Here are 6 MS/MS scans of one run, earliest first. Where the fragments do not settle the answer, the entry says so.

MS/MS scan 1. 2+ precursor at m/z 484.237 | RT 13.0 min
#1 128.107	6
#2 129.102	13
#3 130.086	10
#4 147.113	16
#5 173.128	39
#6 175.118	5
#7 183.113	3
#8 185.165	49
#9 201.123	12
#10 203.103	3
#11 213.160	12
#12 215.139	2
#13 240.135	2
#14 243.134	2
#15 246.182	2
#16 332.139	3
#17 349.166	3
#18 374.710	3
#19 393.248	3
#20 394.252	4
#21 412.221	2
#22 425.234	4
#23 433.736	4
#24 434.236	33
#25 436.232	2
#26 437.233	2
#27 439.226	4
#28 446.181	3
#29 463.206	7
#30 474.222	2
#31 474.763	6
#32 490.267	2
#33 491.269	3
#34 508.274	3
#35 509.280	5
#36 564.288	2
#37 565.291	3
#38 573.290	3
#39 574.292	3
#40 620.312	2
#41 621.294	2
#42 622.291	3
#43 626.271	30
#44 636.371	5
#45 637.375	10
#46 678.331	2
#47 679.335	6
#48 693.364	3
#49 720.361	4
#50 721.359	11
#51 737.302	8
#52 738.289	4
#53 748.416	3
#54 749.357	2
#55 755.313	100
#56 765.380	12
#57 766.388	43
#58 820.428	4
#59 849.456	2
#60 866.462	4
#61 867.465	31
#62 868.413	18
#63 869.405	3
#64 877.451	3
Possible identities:
- VIEYNC[+71.0371]R: 0.90
Taxon: Akkermansia muciniphila
Order not fixed by the main ion series: V1-I2
Assigned peaks:
| m/z | ion |
|---|---|
| 755.313 | y(5) |
| 185.165 | a(2) |
| 626.271 | y(4) |
| 213.160 | b(2) |
| 737.302 | y(5)-H2O |
| 463.206 | y(3) |
| 175.118 | y(1) |
| 738.289 | y(5)-NH3 |
| 446.181 | y(3)-NH3 |
| 332.139 | y(2)-NH3 |
| 349.166 | y(2) |

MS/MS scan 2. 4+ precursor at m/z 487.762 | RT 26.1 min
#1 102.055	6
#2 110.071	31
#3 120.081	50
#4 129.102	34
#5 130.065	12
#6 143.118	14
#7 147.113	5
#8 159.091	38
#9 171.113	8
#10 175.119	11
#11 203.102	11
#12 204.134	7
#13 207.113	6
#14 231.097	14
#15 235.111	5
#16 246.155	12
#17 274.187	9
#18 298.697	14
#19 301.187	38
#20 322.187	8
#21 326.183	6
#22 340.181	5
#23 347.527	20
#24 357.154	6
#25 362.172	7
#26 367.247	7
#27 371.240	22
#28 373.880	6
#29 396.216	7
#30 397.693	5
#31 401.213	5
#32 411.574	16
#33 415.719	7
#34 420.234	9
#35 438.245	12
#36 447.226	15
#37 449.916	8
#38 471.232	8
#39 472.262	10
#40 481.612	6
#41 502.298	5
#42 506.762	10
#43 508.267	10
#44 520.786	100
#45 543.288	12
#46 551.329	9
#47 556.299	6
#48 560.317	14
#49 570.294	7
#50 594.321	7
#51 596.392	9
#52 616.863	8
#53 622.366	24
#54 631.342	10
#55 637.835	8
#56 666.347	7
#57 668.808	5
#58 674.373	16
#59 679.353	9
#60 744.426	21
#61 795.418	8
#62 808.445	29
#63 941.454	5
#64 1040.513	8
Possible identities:
- VAKENHVDFVWAIHPGK via the M+1 peak: 0.99
Taxon: Akkermansia muciniphila
Order not fixed by the main ion series: V1-A2, K3-H6, V7-D8
Assigned peaks:
| m/z | ion |
|---|---|
| 120.081 | imm. F |
| 159.091 | imm. W |
| 301.187 | y(3) |
| 129.102 | y(1)-H2O |
| 110.071 | imm. H |
| 808.445 | y(7) |
| 622.366 | y(6) |
| 447.226 | b(8)++ |
| 143.118 | a(2) |
| 438.245 | y(4) |
| 508.267 | internal WAIH |
| 420.234 | y(4)-H2O |
| 679.353 | b(6) |
| 551.329 | y(5) |
| 171.113 | b(2) |
| 322.187 | internal AIH |
| 1040.513 | b(9) |
| 362.172 | internal VDF |
| 204.134 | y(2) |
| 396.216 | y(7)-NH3++ |
| 570.294 | b(10)++ |
| 102.055 | imm. E |
| 147.113 | y(1) |
| 340.181 | b(6)++ |

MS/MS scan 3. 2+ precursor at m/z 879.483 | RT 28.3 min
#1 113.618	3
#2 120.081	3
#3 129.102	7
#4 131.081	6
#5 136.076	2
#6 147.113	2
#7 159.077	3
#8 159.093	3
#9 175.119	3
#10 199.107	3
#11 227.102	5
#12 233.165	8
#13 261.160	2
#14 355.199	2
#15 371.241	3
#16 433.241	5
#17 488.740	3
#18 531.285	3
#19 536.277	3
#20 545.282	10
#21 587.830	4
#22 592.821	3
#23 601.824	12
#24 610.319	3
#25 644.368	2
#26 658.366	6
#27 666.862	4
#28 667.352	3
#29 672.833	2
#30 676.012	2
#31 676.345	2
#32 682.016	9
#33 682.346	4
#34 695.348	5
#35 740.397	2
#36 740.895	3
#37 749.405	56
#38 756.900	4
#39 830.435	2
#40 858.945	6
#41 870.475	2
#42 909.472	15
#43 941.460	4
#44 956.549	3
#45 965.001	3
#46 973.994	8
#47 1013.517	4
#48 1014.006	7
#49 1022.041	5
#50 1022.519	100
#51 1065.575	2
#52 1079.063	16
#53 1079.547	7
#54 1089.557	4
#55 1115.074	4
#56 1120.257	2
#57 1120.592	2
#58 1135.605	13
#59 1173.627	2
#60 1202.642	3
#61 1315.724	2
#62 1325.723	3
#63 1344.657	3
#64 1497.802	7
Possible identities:
- FIPAGVAIRDGIN[+0.9840]GASAK: 0.25
- anything else: 0.75
Assigned peaks:
| m/z | ion |
|---|---|
| 749.405 | y(16)++ |
| 233.165 | a(2) |
| 1497.802 | y(16) |
| 129.102 | y(1)-H2O |
| 433.241 | y(5) |
| 1325.723 | b(13) |
| 740.895 | y(16)-NH3++ |
| 120.081 | imm. F |
| 870.475 | precursor-H2O++ |
| 740.397 | y(16)-H2O++ |
| 147.113 | y(1) |
| 1173.627 | y(12) |
| 261.160 | b(2) |

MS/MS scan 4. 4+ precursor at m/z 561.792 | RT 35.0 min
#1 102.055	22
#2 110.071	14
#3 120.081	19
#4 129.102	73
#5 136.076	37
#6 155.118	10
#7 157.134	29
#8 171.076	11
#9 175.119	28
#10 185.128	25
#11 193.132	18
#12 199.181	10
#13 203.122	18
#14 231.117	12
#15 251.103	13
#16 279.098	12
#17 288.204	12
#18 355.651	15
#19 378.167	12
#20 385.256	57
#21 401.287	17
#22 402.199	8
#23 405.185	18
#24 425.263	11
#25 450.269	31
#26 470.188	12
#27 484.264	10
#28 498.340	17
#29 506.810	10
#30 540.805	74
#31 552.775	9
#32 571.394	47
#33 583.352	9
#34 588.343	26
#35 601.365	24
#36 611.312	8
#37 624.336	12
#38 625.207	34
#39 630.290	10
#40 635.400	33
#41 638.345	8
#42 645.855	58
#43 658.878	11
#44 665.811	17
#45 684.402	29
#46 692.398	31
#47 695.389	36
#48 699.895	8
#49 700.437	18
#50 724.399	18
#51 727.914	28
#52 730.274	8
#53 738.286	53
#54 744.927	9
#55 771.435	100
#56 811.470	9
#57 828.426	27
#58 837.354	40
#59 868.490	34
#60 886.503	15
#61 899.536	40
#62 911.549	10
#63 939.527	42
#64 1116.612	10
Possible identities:
- ESDC[+71.0371]HLVVDYLKSGELPLR: 0.70
- anything else: 0.30
Assigned peaks:
| m/z | ion |
|---|---|
| 771.435 | y(7) |
| 645.855 | y(11)++ |
| 385.256 | y(3) |
| 738.286 | b(6)-H2O |
| 899.536 | y(8) |
| 837.354 | b(7)-H2O |
| 136.076 | imm. Y |
| 695.389 | y(12)++ |
| 625.207 | b(5)-H2O |
| 450.269 | y(8)++ |
| 684.402 | y(6) |
| 175.119 | y(1) |
| 588.343 | y(10)++ |
| 102.055 | a(1) |
| 193.132 | y(3)++ |
| 498.340 | y(4) |
| 110.071 | imm. H |
| 251.103 | internal DY-CO |
| 279.098 | internal DY |
| 288.204 | y(2) |
| 378.167 | internal VDY |
| 506.810 | y(9)++ |
| 744.927 | y(13)++ |
| 402.199 | internal KSGE |
| 638.345 | y(16)+++ |

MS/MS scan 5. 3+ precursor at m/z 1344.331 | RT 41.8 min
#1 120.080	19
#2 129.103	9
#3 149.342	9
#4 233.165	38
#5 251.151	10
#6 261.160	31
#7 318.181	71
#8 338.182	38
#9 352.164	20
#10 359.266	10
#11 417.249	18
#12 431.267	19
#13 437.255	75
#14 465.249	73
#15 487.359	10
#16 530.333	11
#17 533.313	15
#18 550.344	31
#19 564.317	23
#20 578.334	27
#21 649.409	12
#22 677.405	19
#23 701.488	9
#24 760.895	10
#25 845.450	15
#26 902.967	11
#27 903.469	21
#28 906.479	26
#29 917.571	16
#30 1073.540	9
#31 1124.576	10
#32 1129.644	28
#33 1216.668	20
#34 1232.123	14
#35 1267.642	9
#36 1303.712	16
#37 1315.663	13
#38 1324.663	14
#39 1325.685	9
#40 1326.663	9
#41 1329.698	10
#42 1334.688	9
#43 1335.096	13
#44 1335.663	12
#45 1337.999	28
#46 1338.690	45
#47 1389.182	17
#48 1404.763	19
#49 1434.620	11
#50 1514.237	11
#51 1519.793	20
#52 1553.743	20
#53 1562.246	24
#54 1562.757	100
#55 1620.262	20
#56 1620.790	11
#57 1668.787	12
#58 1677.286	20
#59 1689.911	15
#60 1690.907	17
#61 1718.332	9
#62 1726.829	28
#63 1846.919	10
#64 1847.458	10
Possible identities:
- LFGFIVNDPSYENASQTNN[+0.9840]IDGIDTSSPDSETLKVLK via the M+1 peak: 0.40
- LFGFIVNDPSYENASQTN[+0.9840]NIDGIDTSSPDSETLKVLK via the M+1 peak: 0.40
- LFGFIVNDPSYENASQ[+0.9840]TNNIDGIDTSSPDSETLKVLK via the M+1 peak: 0.05
- anything else: 0.15
Taxon: Akkermansia muciniphila
Assigned peaks (top candidate):
| m/z | ion |
|---|---|
| 1562.757 | y(29)++ |
| 437.255 | a(4) |
| 465.249 | b(4) |
| 318.181 | b(3) |
| 233.165 | a(2) |
| 261.160 | b(2) |
| 550.344 | a(5) |
| 1726.829 | y(32)++ |
| 1129.644 | y(10) |
| 1337.999 | precursor-H2O+++ |
| 578.334 | b(5) |
| 906.479 | b(8) |
| 903.469 | y(17)++ iso1 |
| 1553.743 | y(29)-H2O++ |
| 1677.286 | y(31)++ |
| 1216.668 | y(11) |
| 1519.793 | y(14) |
| 1620.262 | y(30)++ |
| 120.080 | imm. F |
| 677.405 | b(6) |
| 1404.763 | y(13) |
| 417.249 | internal GFIV |
| 1690.907 | y(16) iso1 |
| 1389.182 | y(26)++ |
| 917.571 | y(8) |
| 1303.712 | y(12) |
| 845.450 | y(16)++ |
| 1689.911 | y(16) |
| 1232.123 | y(23)++ |
| 1324.663 | y(25)++ |
| 1315.663 | y(25)-H2O++ |
| 1668.787 | y(31)-NH3++ |
| 649.409 | a(6) |
| 902.967 | y(17)++ |
| 1514.237 | y(28)++ |
| 359.266 | y(3) |
| 487.359 | y(4) |
| 1124.576 | y(21)++ |
| 1073.540 | b(10)-NH3 |
| 129.103 | y(1)-H2O |
| 701.488 | y(6) |
| 1718.332 | y(32)-NH3++ |
| 1267.642 | y(24)++ |

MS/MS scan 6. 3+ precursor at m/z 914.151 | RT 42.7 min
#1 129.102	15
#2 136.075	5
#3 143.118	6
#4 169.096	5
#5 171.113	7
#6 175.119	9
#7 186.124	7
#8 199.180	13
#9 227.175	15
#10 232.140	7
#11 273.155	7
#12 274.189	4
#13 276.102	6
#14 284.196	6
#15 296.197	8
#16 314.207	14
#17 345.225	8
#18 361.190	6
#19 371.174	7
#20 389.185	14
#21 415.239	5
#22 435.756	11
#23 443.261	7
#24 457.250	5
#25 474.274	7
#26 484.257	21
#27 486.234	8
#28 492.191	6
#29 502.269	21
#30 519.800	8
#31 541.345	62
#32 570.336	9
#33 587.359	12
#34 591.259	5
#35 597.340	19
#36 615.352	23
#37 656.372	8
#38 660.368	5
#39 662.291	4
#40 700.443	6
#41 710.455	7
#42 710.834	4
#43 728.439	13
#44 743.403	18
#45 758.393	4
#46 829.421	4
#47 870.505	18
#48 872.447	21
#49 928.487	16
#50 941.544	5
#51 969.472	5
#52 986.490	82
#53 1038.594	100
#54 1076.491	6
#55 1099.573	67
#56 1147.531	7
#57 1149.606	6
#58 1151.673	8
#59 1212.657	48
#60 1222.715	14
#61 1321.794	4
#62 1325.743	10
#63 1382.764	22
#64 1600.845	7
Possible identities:
- VASGKPPYQPC[+71.0371]GYVALPAPLSLLDGR: 0.35
- anything else: 0.65
Assigned peaks:
| m/z | ion |
|---|---|
| 1038.594 | y(10) |
| 870.505 | y(8) |
| 928.487 | b(9) |
| 314.207 | internal LSL |
| 1222.715 | y(12) |
| 389.185 | internal PYQ |
| 435.756 | y(8)++ |
| 175.119 | y(1) |
| 1151.673 | y(11) |
| 519.800 | y(10)++ |
| 486.234 | internal PPYQ |
| 296.197 | internal LSL-H2O |
| 171.113 | b(2) |
| 443.261 | b(5) |
| 273.155 | internal SGK |
| 232.140 | y(2) |
| 1149.606 | y(21)++ |
| 143.118 | a(2) |
| 492.191 | internal PC[+71.0371]GY |
| 284.196 | internal VAL |
| 660.368 | y(6) |
| 941.544 | y(9) |
| 591.259 | internal PC[+71.0371]GYV |
| 136.075 | imm. Y |
| 1321.794 | y(13) |

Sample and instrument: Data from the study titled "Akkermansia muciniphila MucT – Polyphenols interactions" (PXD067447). organism=Akkermansia muciniphila ATCC BAA-835. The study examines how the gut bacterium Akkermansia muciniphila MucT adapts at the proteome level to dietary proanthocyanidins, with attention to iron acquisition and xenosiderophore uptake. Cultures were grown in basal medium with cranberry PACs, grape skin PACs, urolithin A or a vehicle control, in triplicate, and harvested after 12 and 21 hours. Conditions of this sample: strain: MucT (ATCC BAA-835); material: cells; medium: basal medium; treatment: vehicle control; time: 21 h. The digestion used trypsin. Mass spectrometer Orbitrap Exploris 480, fragmentation HCD.